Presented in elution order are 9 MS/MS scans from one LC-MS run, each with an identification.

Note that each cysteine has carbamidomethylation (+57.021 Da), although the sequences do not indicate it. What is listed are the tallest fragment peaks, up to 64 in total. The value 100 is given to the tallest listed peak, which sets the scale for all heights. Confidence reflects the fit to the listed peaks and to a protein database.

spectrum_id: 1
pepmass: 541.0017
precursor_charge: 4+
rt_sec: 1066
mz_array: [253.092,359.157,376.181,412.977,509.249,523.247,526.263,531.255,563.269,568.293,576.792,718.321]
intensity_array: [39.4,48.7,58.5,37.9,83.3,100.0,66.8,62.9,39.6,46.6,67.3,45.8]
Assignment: KNEHVLNTDTENNEFNDK (fairly high, 90%)
Fragment ions:
* 376.181 = y3
* 523.247 = y4
* 509.249 = b4
* 526.263 = b9++
* 576.792 = b10++
* 359.157 = y3-NH3

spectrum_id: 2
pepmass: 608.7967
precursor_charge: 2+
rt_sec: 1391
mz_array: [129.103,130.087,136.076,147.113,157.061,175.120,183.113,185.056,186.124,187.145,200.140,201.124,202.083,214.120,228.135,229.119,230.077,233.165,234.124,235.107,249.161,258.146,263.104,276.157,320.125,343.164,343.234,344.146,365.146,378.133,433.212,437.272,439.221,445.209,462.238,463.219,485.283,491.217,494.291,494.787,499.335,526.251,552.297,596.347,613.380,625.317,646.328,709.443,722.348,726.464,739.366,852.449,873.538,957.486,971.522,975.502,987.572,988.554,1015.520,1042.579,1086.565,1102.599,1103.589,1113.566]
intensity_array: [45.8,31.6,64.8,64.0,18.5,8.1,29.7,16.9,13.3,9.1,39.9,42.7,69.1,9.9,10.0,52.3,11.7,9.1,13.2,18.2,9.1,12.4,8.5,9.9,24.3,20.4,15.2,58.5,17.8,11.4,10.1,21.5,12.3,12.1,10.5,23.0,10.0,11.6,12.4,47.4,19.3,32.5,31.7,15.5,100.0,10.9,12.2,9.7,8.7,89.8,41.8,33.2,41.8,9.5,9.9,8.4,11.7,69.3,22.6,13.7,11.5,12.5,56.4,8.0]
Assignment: SNYLNVSYEK (high, 99%)
Fragment ions:
* 147.113 = y1
* 276.157 = y2
* 439.221 = y3
* 526.251 = y4
* 625.317 = y5
* 739.366 = y6
* 852.449 = y7
* 1015.520 = y8
* 202.083 = b2
* 365.146 = b3
* 129.103 = y1-H2O
* 130.087 = y1-NH3
* 258.146 = y2-H2O
* 185.056 = b2-NH3
* 136.076 = imm. Y

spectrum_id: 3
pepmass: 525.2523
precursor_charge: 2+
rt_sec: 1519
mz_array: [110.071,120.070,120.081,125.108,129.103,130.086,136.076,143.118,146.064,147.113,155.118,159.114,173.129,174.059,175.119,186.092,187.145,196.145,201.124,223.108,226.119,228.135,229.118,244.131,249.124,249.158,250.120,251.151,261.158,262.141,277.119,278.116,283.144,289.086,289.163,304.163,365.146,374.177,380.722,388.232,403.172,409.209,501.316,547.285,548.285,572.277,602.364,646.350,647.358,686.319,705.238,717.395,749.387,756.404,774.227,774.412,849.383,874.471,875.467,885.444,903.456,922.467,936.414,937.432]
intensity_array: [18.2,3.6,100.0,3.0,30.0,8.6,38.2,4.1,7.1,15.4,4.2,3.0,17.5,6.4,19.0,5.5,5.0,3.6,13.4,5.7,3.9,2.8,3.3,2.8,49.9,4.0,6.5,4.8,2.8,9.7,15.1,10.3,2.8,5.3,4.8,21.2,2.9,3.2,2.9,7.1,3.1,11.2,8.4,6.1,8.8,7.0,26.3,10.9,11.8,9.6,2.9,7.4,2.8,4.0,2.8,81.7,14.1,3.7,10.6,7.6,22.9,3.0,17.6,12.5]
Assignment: LSYNYFDK (high, 99%)
Fragment ions:
* 147.113 = y1
* 262.141 = y2
* 409.209 = y3
* 572.277 = y4
* 686.319 = y5
* 849.383 = y6
* 936.414 = y7
* 201.124 = b2
* 129.103 = y1-H2O
* 130.086 = y1-NH3
* 244.131 = y2-H2O
* 173.129 = a2
* 365.146 = int SYN
* 120.081 = imm. F
* 136.076 = imm. Y
Probably mixed in: FEGDTLVNR (2+, m/z 525.77): y1 175.119, b2 277.119, y2 289.163, y3 388.232, y4 501.316, y5 602.364, y6 717.395, y7 774.412, y8 903.456

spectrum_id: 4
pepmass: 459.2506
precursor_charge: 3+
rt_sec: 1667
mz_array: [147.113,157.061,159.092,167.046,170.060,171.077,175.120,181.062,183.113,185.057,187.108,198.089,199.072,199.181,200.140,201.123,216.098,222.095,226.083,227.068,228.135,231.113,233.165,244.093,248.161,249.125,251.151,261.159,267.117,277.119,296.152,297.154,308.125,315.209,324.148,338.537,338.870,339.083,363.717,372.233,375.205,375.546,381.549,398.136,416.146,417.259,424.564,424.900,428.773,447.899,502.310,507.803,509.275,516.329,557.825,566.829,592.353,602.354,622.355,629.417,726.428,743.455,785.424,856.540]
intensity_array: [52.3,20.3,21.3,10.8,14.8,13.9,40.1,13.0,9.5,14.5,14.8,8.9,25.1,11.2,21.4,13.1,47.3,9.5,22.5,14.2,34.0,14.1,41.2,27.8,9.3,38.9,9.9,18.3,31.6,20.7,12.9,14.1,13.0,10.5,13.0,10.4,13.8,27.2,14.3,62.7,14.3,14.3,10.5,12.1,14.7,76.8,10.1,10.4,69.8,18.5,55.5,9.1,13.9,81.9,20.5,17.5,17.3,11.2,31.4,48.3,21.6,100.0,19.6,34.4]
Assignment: NEEFLNLVNKR (high, 99%)
Fragment ions:
* 175.120 = y1
* 417.259 = y3
* 516.329 = y4
* 629.417 = y5
* 315.209 = y5++
* 743.455 = y6
* 372.233 = y6++
* 856.540 = y7
* 428.773 = y7++
* 502.310 = y8++
* 566.829 = y9++
* 244.093 = b2
* 726.428 = y6-NH3
* 363.717 = y6-NH3++
* 557.825 = y9-H2O++
* 226.083 = b2-H2O
* 227.068 = b2-NH3
* 216.098 = a2
* 200.140 = int LN-CO
* 228.135 = int LN
* 233.165 = int FL-CO
* 249.125 = int EF-CO
* 261.159 = int FL
* 277.119 = int EF
* 375.205 = int FLN

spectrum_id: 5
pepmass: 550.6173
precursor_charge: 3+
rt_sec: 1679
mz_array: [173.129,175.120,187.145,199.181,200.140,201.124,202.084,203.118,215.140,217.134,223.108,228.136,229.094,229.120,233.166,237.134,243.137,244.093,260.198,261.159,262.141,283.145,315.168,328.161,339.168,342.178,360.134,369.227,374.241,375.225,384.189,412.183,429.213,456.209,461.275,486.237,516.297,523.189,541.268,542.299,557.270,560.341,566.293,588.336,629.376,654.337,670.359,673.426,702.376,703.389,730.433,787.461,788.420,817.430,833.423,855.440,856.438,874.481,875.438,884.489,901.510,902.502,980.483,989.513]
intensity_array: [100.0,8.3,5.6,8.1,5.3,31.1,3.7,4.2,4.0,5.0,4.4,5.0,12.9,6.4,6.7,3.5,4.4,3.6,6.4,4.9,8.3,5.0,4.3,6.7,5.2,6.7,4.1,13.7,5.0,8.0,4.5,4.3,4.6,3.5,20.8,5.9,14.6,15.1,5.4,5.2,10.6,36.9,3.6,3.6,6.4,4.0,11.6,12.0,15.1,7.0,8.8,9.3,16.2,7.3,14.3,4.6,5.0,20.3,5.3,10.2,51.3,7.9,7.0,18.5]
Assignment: NKNEALFMNNVIDK (fairly high, 90%)
Fragment ions:
* 262.141 = y2
* 375.225 = y3
* 588.336 = y5
* 702.376 = y6
* 833.423 = y7
* 980.483 = y8
* 486.237 = b4
* 557.270 = b5
* 670.359 = b6
* 817.430 = b7

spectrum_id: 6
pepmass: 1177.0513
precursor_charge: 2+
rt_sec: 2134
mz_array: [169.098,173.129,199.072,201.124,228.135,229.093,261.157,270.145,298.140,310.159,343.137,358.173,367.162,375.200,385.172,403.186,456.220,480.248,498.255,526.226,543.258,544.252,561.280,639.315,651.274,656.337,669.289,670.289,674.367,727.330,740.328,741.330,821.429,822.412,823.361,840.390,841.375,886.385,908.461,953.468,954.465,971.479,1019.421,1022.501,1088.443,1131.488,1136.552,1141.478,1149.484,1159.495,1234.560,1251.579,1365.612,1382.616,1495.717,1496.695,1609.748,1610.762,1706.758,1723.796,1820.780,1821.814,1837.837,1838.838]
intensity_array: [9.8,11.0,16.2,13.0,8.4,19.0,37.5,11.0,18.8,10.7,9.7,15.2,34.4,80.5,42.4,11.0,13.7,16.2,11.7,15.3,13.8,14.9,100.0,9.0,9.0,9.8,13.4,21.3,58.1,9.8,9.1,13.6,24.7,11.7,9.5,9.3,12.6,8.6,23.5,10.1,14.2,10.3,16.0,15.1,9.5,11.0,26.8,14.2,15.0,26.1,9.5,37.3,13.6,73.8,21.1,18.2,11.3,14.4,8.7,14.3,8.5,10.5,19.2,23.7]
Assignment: ESVSLNNNIMDNNSFLWNNK (high, 99%)
Fragment ions:
* 261.157 = y2
* 375.200 = y3
* 561.280 = y4
* 674.367 = y5
* 821.429 = y6
* 908.461 = y7
* 1022.501 = y8
* 1136.552 = y9
* 1251.579 = y10
* 1382.616 = y11
* 1495.717 = y12
* 1609.748 = y13
* 1723.796 = y14
* 1837.837 = y15
* 403.186 = b4
* 971.479 = b9
* 358.173 = y3-NH3
* 544.252 = y4-NH3
* 1234.560 = y10-NH3
* 1365.612 = y11-NH3
* 1706.758 = y14-NH3
* 1820.780 = y15-NH3
* 199.072 = b2-H2O
* 298.140 = b3-H2O
* 385.172 = b4-H2O
* 498.255 = b5-H2O
* 727.330 = b7-NH3
* 840.390 = b8-H2O
* 841.375 = b8-NH3
* 953.468 = b9-H2O
* 954.465 = b9-NH3
* 173.129 = int SL-CO
* 201.124 = int SL
* 228.135 = int LN
* 229.093 = int NN
* 343.137 = int NNN
* 456.220 = int LNNN
* 1610.762 = y13 M+1
* 1838.838 = y15 M+1

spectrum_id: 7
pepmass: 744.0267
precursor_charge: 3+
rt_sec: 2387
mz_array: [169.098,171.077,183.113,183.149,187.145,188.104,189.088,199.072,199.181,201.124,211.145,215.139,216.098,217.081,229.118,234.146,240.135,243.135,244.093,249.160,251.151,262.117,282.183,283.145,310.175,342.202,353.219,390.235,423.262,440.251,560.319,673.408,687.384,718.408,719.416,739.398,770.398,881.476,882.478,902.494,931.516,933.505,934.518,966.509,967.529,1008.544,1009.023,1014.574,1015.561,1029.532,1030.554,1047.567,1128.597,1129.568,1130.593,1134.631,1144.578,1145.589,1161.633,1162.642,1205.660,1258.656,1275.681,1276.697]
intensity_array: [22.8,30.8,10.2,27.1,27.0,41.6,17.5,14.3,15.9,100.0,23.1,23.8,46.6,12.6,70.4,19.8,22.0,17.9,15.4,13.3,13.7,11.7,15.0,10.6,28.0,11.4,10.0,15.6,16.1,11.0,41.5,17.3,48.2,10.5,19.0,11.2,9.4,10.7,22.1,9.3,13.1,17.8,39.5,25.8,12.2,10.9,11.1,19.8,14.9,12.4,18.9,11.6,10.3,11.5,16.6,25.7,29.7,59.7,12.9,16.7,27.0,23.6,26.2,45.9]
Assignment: NTSEFDNFNFNNLIHIYK (fairly high, 90%)
Fragment ions:
* 310.175 = y2
* 423.262 = y3
* 560.319 = y4
* 673.408 = y5
* 1014.574 = y8
* 1161.633 = y9
* 1275.681 = y10
* 216.098 = b2
* 1258.656 = y10-NH3
* 199.072 = b2-NH3
* 188.104 = a2
* 1162.642 = y9 M+1
Probably mixed in: LPAASLGDMVLATVK (2+, m/z 743.42): b2 211.145, b3 282.183, b4 353.219, b5 440.251, y9 933.505

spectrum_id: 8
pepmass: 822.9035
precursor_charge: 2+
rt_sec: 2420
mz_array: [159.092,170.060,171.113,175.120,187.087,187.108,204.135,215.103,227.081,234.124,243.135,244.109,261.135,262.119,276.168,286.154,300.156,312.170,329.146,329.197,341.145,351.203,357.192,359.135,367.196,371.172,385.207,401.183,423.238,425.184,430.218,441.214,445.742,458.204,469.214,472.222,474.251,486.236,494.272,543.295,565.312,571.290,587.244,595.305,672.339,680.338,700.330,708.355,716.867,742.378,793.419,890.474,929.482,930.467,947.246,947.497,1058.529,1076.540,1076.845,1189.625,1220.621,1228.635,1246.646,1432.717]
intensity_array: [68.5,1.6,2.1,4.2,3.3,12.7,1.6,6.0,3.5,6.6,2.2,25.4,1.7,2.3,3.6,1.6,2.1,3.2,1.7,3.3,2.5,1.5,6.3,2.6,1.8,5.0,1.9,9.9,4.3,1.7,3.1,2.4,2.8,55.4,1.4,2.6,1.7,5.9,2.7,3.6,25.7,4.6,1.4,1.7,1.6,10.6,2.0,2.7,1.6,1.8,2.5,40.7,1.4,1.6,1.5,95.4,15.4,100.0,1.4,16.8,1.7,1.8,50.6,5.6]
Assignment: NFYTTYIFDIYGK (fairly high, 90%)
Fragment ions:
* 204.135 = y2
* 367.196 = y3
* 595.305 = y5
* 742.378 = y6
* 1220.621 = y10
* 262.119 = b2
* 425.184 = b3
* 187.108 = y2-NH3
* 244.109 = b2-H2O
* 234.124 = a2

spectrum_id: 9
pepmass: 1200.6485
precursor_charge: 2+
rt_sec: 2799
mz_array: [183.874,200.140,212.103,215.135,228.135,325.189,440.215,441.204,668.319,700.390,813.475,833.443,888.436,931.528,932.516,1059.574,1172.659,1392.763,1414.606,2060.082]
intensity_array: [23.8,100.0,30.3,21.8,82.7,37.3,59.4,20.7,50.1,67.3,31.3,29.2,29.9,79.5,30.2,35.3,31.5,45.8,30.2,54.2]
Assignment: NIIPNLDIDGYIQPITQTIMK (fairly high, 90%)
Fragment ions:
* 931.528 = y8
* 1059.574 = y9
* 1172.659 = y10
* 1392.763 = y12
* 2060.082 = y18
* 228.135 = b2
* 200.140 = a2
* 212.103 = int PN
* 325.189 = int IPN
* 440.215 = int PNLD

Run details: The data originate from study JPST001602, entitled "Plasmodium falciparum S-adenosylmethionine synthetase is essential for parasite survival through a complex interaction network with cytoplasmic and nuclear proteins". Biotin labelling (50 µM); streptavidin bead enrichment; SP3 tryptic digestion; nanoLC on HSS-T3 C18 with a 40-min gradient; Orbitrap Exploris 480 positive-mode DDA Top10; label-free quantification in MaxQuant; three technical replicates. Recorded for this sample: organism: Plasmodium falciparum; strain: NF54; extract: streptavidin pull-down of biotinylated proteins; method: nanoLC-MS/MS Orbitrap Exploris 480 DDA positive mode. The proteins had been digested by trypsin. The technique used to fragment the peptides was HCD.